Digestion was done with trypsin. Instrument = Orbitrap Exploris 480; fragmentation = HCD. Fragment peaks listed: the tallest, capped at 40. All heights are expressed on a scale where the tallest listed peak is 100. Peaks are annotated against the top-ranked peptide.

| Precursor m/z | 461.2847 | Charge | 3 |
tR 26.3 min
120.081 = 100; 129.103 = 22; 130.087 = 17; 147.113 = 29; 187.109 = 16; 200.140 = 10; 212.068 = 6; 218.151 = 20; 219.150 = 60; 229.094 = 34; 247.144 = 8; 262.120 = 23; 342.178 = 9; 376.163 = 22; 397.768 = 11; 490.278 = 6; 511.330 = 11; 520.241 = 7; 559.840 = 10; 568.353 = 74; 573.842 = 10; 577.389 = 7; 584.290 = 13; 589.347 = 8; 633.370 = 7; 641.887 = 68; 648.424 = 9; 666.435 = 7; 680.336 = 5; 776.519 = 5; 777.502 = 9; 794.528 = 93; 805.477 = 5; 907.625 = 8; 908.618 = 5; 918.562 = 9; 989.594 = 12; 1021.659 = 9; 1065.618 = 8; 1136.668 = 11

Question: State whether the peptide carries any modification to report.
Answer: No modifications to list.

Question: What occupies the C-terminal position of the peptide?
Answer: K = lysine.

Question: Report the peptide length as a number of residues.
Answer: 12 residues long.

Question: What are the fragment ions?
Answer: 147.113: y(1); 218.151: y(2); 794.528: y(7); 397.768: y(7)^2; 1021.659: y(9); 511.330: y(9)^2; 568.353: y(10)^2; 641.887: y(11)^2; 247.144: b(2); 129.103: y(1)-H2O; 130.087: y(1)-NH3; 200.140: y(2)-H2O; 777.502: y(7)-NH3; 559.840: y(10)-NH3^2; 633.370: y(11)-NH3^2; 573.842: b(10)-H2O^2; 219.150: a(2); 229.094: internal NN; 262.120: internal FN; 342.178: internal NNI; 376.163: internal FNN; 577.389: internal PRPLL; 648.424: internal PRPLLA; 120.081: imm(F)

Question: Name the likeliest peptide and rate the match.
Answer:
- VFNNIPRPLLAK (very high)

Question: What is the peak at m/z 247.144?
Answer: Peak at m/z 247.144, assigned b(2): the first 2 residues (VF), charge 1+.

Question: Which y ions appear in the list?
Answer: y1, y2, y7, y9, y10 and y11.

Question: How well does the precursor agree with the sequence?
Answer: The deviation from the calculated m/z of 461.2820 is +5.9 ppm.

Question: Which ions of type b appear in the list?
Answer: b2.